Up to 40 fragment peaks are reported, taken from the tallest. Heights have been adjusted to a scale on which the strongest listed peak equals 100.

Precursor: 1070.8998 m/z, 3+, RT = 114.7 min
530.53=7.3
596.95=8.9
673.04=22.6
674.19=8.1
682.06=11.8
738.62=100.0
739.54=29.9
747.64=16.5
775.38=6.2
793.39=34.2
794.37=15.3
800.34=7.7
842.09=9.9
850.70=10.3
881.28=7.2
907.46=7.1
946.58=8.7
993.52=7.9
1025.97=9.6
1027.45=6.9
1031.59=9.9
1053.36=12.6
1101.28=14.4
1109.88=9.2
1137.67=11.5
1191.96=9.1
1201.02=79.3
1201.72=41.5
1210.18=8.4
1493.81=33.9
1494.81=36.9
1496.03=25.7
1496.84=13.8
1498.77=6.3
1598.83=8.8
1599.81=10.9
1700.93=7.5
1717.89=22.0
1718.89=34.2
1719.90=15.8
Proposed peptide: (+304.21)-VLTDSGSLDSTIPGIENTITVTTEQLTT
Est. probability: 0.60
Peaks accounted for:
530.53=7.3 unknown
596.95=8.9 b9++
673.04=22.6 unknown
674.19=8.1 unknown
682.06=11.8 unknown
738.62=100.0 unknown
739.54=29.9 unknown
747.64=16.5 b12++
775.38=6.2 y7-H2O
793.39=34.2 y7
794.37=15.3 y7 iso1
800.34=7.7 unknown
842.09=9.9 unknown
850.70=10.3 unknown
881.28=7.2 b15++
907.46=7.1 unknown
946.58=8.7 b7-H2O
993.52=7.9 y9
1025.97=9.6 unknown
1027.45=6.9 unknown
1031.59=9.9 unknown
1053.36=12.6 b18++
1101.28=14.4 unknown
1109.88=9.2 b19++
1137.67=11.5 unknown
1191.96=9.1 unknown
1201.02=79.3 b21-H2O++
1201.72=41.5 unknown
1210.18=8.4 unknown
1493.81=33.9 b12
1494.81=36.9 b12 iso1
1496.03=25.7 unknown
1496.84=13.8 unknown
1498.77=6.3 unknown
1598.83=8.8 unknown
1599.81=10.9 unknown
1700.93=7.5 y16-NH3
1717.89=22.0 y16
1718.89=34.2 unknown
1719.90=15.8 unknown

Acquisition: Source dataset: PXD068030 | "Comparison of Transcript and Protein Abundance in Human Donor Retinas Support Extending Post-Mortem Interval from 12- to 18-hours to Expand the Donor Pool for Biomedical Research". The sample comes from Homo sapiens. The sample: material: retina (macular punch inferior to fovea); mixed in multiplex: post-mortem interval 12 h and 18 h, 7 donors; fraction: high pH fraction 25% acetonitrile. Proteins were proteolysed with trypsin. Spectra were acquired by CID fragmentation; the instrument was Orbitrap Eclipse. MS2 resolution: low (0.5 m/z tolerance).